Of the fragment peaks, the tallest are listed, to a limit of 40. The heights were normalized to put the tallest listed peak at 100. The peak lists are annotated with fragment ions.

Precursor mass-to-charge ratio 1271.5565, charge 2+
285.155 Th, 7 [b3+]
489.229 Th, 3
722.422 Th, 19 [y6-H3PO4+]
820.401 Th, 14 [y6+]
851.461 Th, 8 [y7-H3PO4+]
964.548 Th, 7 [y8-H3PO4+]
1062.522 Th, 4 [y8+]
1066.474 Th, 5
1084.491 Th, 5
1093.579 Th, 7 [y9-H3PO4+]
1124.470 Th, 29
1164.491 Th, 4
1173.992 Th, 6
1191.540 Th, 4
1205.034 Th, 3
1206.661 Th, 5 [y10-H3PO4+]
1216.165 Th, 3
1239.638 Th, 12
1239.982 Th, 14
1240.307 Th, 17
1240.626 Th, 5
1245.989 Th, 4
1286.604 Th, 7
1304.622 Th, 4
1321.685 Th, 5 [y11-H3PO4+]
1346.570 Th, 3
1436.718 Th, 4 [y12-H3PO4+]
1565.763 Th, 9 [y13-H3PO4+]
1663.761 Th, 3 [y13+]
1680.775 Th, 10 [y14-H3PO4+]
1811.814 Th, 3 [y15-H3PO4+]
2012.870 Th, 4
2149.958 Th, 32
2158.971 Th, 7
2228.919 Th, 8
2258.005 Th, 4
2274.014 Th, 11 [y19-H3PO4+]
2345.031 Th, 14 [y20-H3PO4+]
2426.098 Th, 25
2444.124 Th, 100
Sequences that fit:
- VANFSNMDEDDIELEPER[Label:13C(6)]NS[Phospho]K[Label:2H(4)]: confident
Elemental formula: C95[13C]6H155[2H]4N28O44PS | Calculated mass: 2541.0976 Da | Mass error: +0.3 ppm | Species: Homo sapiens | Precursor neutral mass: 2541.098 Da | Residues whose order the peaks leave open: V1-N3, F4-D8, E9-E13, L14-E15, P16-K21

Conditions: Biological source: Homo sapiens. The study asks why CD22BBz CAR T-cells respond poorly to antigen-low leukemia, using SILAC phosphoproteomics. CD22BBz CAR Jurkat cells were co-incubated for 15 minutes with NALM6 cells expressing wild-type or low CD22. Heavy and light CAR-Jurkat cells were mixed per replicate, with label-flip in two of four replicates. Digest: trypsin. Instrument of acquisition: Q Exactive HF-X. Note that fragments of known charge are reported as if singly charged.